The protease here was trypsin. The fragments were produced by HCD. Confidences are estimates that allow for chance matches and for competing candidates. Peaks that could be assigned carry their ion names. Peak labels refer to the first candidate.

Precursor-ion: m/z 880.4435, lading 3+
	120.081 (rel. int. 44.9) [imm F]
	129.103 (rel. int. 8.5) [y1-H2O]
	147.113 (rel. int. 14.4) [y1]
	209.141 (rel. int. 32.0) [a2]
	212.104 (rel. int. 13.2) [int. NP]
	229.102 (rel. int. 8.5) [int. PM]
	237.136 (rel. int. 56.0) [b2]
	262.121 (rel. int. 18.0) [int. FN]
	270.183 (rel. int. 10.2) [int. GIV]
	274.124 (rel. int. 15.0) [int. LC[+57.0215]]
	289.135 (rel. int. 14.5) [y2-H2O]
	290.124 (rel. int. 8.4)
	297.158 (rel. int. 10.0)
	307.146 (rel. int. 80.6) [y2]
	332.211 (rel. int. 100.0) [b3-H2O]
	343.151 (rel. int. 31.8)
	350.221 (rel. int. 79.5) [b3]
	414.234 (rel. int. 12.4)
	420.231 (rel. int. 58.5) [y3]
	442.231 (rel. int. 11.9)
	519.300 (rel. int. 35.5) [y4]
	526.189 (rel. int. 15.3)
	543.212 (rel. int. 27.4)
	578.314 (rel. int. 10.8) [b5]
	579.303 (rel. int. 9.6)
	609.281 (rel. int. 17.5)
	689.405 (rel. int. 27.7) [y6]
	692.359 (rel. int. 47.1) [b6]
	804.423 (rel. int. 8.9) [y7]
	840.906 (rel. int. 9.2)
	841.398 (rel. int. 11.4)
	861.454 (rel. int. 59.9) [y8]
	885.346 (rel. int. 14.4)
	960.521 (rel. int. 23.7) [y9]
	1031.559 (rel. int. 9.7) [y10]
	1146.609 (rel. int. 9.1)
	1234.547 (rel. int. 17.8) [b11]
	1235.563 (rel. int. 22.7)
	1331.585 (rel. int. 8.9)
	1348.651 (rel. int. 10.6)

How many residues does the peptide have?
24 residues long.

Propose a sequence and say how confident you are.
HVIPMNPNTDDLFNAVGDGIVLC[+57.0215]K
Est. probability: 99%

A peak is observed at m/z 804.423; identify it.
m/z 804.423 is y7: the last 7 residues (DGIVLCK), charge 1+.